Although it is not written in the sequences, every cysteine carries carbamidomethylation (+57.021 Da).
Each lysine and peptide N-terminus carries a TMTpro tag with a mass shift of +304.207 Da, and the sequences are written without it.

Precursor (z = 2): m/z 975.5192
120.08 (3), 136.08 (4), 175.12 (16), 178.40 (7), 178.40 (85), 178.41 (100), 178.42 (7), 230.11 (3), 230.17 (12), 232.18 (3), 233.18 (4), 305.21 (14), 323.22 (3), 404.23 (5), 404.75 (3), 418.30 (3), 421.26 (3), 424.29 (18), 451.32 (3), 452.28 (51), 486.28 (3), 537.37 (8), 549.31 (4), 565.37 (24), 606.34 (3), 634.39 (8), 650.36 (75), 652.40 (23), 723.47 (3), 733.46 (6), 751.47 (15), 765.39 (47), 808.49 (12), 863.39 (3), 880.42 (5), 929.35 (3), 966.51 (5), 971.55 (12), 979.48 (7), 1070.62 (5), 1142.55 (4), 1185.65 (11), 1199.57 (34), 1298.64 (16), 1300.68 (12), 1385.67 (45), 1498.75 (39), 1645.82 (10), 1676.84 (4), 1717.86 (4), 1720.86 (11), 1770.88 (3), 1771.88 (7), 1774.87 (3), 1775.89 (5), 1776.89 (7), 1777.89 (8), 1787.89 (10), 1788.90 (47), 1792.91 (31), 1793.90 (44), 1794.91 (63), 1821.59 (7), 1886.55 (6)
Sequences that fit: {"FISVGYVDDTQFVR": "confident, 99%"}
Chemical formula: C84[13C]7H137N19[15N]2O26
Error: +1.0 ppm
Share of listed intensity explained: 52%
Backbone bonds with an ion: 13 of 13
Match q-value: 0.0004
Observed mass: 1949.024 Da
What each peak is:
120.08 3 imm. F
136.08 4 imm. Y
175.12 16 y1
178.40 7 unassigned
178.40 85 unassigned
178.41 100 unassigned
178.42 7 unassigned
230.11 3 internal TQ
230.17 12 unassigned
232.18 3 unassigned
233.18 4 unassigned
305.21 14 whole tag
323.22 3 unassigned
404.23 5 y3-NH3
404.75 3 unassigned
418.30 3 unassigned
421.26 3 y3
424.29 18 a1
451.32 3 unassigned
452.28 51 b1
486.28 3 unassigned
537.37 8 a2
549.31 4 y4
565.37 24 b2
606.34 3 unassigned
634.39 8 b3-H2O
650.36 75 y5
652.40 23 b3
723.47 3 a4
733.46 6 b4-H2O
751.47 15 b4
765.39 47 y6
808.49 12 b5
863.39 3 y7-NH3
880.42 5 y7
929.35 3 unassigned
966.51 5 prec-H2O(2+)
971.55 12 b6
979.48 7 y8
1070.62 5 b7
1142.55 4 y9
1185.65 11 b8
1199.57 34 y10
1298.64 16 y11
1300.68 12 b9
1385.67 45 y12
1498.75 39 y13
1645.82 10 unassigned
1676.84 4 b12
1717.86 4 unassigned
1720.86 11 unassigned
1770.88 3 unassigned
1771.88 7 unassigned
1774.87 3 unassigned
1775.89 5 unassigned
1776.89 7 unassigned
1777.89 8 unassigned
1787.89 10 unassigned
1788.90 47 unassigned
1792.91 31 unassigned
1793.90 44 unassigned
1794.91 63 unassigned
1821.59 7 unassigned
1886.55 6 unassigned

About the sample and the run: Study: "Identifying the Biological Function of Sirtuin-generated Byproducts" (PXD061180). Species sampled: Homo sapiens. Sample conditions: strain: HCT116; material: cell lysate; extract: soluble fraction after 48-58 °C heat gradient; multiplexed treatments: water control, O-acetyl-ADP-ribose, ADP-ribose, nicotinamide, NAD, AMP (1 mM each). The protein sample was treated with trypsin for digestion. Mass spectrometer: Orbitrap Fusion Lumos. Fragmentation method: HCD.